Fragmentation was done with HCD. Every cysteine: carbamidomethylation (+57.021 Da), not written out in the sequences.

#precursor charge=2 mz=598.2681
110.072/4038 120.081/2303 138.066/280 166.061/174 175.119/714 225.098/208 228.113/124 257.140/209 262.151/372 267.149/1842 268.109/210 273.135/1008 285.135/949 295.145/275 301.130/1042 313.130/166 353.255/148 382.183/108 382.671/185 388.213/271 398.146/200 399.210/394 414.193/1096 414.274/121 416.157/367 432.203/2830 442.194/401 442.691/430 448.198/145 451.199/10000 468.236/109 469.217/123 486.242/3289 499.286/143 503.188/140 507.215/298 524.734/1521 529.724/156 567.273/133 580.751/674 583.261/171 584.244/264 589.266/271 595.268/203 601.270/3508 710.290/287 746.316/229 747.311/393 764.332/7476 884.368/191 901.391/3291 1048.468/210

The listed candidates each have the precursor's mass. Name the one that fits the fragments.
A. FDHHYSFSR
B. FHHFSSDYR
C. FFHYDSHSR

C

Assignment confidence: very strong, 99%
Assignments:
imm. H	110.072
imm. F	120.081
y(1)	175.119
internal SH	225.098
internal FH-CO	257.140
y(2)	262.151
a(2)	267.149
internal HY-CO	273.135
internal FH	285.135
b(2)	295.145
internal HY	301.130
y(3)-NH3	382.183
y(6)++	382.671
y(3)	399.210
b(3)-H2O	414.193
internal HYD	416.157
b(3)	432.203
y(7)-H2O++	442.194
y(7)-NH3++	442.691
internal FHY	448.198
y(7)++	451.199
y(4)-H2O	468.236
y(4)-NH3	469.217
y(4)	486.242
internal HYDS	503.188
y(8)++	524.734
a(4)	567.273
y(5)-H2O	583.261
y(5)-NH3	584.244
parent-H2O++	589.266
b(4)	595.268
y(5)	601.270
b(5)	710.290
y(6)-H2O	746.316
y(6)-NH3	747.311
y(6)	764.332
y(7)-NH3	884.368
y(7)	901.391
y(8)	1048.468